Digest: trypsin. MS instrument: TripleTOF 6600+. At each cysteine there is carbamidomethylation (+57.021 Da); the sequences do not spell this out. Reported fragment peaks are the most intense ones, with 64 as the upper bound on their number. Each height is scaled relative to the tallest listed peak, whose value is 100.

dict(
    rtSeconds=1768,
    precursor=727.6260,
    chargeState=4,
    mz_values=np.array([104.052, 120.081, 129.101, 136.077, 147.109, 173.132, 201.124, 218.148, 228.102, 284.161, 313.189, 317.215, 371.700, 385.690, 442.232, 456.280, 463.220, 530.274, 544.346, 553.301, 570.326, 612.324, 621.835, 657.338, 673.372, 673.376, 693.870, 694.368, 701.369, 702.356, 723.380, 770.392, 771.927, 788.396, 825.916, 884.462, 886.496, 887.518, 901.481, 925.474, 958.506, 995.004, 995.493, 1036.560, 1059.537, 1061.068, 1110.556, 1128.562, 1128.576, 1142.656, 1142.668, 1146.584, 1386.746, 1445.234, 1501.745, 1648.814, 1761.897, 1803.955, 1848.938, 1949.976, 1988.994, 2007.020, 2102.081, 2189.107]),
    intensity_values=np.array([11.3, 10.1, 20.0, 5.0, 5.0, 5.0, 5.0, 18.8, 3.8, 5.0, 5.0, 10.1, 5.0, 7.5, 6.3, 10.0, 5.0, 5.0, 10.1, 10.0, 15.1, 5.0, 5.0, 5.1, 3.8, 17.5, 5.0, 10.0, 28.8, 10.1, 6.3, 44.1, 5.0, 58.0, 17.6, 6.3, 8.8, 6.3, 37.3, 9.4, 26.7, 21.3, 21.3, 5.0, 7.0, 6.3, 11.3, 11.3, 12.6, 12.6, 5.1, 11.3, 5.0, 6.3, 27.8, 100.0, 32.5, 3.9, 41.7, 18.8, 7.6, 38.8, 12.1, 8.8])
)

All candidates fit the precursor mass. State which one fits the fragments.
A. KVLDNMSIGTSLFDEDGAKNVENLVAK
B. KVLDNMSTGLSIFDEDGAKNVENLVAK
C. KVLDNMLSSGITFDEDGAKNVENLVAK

Option: A; peptide: KVLDNMSIGTSLFDEDGAKNVENLVAK. Matched ions (b and y): 24 for A, 20 for B and 16 for C.

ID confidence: 99%
Assignments: imm. M = 104.052 | imm. F = 120.081 | y1-H2O = 129.101 | y2-NH3 = 201.124 | y2 = 218.148 | y3 = 317.215 | b7-H2O^2 = 385.690 | b8-H2O^2 = 442.232 | b4 = 456.280 | int SLFD = 463.220 | b10^2 = 530.274 | y5 = 544.346 | b5-NH3 = 553.301 | b5 = 570.326 | b12-NH3^2 = 621.835 | a6 = 673.372 | y6 = 673.376 | y13^2 = 693.870 | b6 = 701.369 | prec-NH3^4 = 723.380 | b7-H2O = 770.392 | b7 = 788.396 | b15^2 = 825.916 | b8-NH3 = 884.462 | y8 = 886.496 | b8 = 901.481 | b9 = 958.506 | y19-H2O^2 = 995.004 | y19-NH3^2 = 995.493 | b10 = 1059.537 | b11-H2O = 1128.576 | y11 = 1142.656 | b11 = 1146.584 | y13 = 1386.746 | y14 = 1501.745 | y15 = 1648.814 | y16 = 1761.897 | y17 = 1848.938 | y18 = 1949.976 | y19-H2O = 1988.994 | y19 = 2007.020 | y20-H2O = 2102.081 | y21-H2O = 2189.107